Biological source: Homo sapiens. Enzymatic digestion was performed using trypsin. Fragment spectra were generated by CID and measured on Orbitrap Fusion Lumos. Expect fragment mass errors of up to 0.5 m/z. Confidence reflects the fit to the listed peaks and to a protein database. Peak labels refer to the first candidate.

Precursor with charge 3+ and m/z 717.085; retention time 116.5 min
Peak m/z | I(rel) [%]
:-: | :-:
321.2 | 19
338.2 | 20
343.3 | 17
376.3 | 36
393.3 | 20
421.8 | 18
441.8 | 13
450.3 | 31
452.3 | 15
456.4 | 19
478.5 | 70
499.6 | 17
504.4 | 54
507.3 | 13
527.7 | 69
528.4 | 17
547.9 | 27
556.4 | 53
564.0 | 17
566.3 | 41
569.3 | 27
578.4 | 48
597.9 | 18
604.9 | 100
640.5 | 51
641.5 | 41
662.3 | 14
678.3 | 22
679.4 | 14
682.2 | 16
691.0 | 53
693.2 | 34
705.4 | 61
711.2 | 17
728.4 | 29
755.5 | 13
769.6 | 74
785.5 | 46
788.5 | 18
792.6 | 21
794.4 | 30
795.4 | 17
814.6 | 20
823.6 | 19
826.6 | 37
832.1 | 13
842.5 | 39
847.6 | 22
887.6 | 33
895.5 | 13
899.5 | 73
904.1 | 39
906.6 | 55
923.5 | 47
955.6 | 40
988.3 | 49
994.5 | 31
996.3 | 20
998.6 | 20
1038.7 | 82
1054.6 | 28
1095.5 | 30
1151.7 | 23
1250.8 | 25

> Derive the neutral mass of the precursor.
2148.233 Da, found by subtracting 1.00728 from the m/z and multiplying the difference by 3.

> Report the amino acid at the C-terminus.
Residue: lysine (K).

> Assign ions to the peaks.
* 343.3 = b1
* 376.3 = y1
* 393.3 = y5++
* 450.3 = y6++
* 456.4 = b2
* 504.4 = y2
* 556.4 = y8++
* 640.5 = b4
* 641.5 = y3
* 662.3 = y10++
* 691.0 = y11++
* 728.4 = y4
* 769.6 = b5
* 785.5 = y5
* 814.6 = b14-H2O++
* 823.6 = b14++
* 826.6 = b6
* 847.6 = y14++
* 887.6 = b15++
* 899.5 = y6
* 904.1 = y15++
* 923.5 = b7
* 998.6 = y7
* 1038.7 = b8
* 1151.7 = b9
* 1250.8 = b10

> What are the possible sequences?
[+229.1629]-IIAIEGPDLVNGSHQK[+229.1629]
Assignment confidence: high